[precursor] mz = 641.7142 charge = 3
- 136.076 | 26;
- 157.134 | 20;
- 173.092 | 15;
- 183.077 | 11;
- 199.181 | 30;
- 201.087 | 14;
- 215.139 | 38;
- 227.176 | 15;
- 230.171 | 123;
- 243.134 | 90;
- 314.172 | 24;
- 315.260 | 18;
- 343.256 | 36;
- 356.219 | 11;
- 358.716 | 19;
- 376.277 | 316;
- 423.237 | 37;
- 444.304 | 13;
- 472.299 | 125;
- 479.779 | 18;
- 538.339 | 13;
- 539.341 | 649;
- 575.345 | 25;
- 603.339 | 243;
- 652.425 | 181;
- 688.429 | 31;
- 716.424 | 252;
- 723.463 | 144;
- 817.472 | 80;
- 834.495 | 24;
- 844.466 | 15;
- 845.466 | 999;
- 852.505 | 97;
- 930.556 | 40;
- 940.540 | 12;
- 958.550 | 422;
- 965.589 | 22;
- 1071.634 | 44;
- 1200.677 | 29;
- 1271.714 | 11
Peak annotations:
mz,ion
376.28,y1
539.34,y2
652.43,y3
723.46,y4
852.51,y5
965.59,y6
343.26,b1
472.30,b2
603.34,b3
716.42,b4
845.47,b5
958.55,b6
1071.63,b7
1200.68,b8
1271.71,b9
834.50,y5-H2O
940.54,b6-H2O
315.26,a1
444.30,a2
575.35,a3
688.43,a4
817.47,a5
930.56,a6
173.09,internal-EA-CO
183.08,internal-EA-H2O
199.18,internal-II-CO
201.09,internal-EA
215.14,internal-LE-CO
227.18,internal-II
243.13,internal-LE
314.17,internal-IEA
356.22,internal-LEI
136.08,immonium Y
230.17,whole tag
Likeliest peptide: (tmt)-LEMLEIIEAIYK(tmt) (0.99)
Modifications: a TMT 6/10/11-plex tag on the N-terminus and a TMT 6/10/11-plex tag on K12; Molecular formula: C84[13C]8H153N15[15N]2O24S; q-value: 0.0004; Order not fixed by the main ion series: none

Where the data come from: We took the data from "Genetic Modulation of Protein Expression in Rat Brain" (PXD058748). The origin of the sample is Rattus norvegicus. Experimental condition: material: whole brain. Peptides were produced with trypsin as the protease. Spectra from Orbitrap Fusion, fragmentation method HCD.